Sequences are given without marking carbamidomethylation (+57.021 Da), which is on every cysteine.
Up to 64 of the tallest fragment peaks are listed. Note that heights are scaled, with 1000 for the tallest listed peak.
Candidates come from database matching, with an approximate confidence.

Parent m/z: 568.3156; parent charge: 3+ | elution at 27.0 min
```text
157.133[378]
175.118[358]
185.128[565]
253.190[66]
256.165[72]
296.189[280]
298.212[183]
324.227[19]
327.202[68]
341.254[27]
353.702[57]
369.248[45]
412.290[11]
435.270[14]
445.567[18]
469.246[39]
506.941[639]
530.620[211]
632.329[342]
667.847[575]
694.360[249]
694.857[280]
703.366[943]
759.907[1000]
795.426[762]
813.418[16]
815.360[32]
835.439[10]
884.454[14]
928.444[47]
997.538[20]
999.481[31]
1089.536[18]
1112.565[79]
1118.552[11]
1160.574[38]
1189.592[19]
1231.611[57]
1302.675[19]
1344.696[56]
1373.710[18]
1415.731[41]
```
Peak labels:
| m/z | ion |
|---|---|
| 175.118 | y1 |
| 296.189 | y4++ |
| 353.702 | y5++ |
| 835.439 | y6 |
| 632.329 | y10++ |
| 667.847 | y11++ |
| 703.366 | y12++ |
| 469.246 | y12+++ |
| 759.907 | y13++ |
| 506.941 | y13+++ |
| 795.426 | y14++ |
| 530.620 | y14+++ |
| 185.128 | b2 |
| 298.212 | b3 |
| 369.248 | b4 |
| 997.538 | b10 |
| 1112.565 | b11 |
| 694.360 | y12-H2O++ |
| 694.857 | y12-NH3++ |
| 157.133 | a2 |
| 341.254 | a4 |
| 256.165 | int. ALA |
| 327.202 | int. ALAA |
Candidate sequences:
#1 IALAAGQSREDFLRR	99%
Mods: none
Calculated mass: 1701.9275 Da
Precursor mass error: -1.5 ppm
Intensity explained: 93%
Bonds covered: 9 of 14
Organism: Mycolicibacterium smegmatis
Stretches of unproven order: G6-R9, F12-R14

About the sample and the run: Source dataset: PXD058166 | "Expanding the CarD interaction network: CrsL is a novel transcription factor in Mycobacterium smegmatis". Sample organism: Mycolicibacterium smegmatis. Recorded for this sample: material: cells; genotype: ApeB-FLAG; treatment: anhydrotetracycline induction; dose: 10 ng/mL anhydrotetracycline; time: stationary phase (24 h); medium: Middlebrook 7H9 with 0.2% glycerol and 0.05% Tween 80; extract: anti-FLAG immunoprecipitation eluate. Digestion of the proteins employed trypsin. Acquisition: HCD on Orbitrap Fusion Lumos.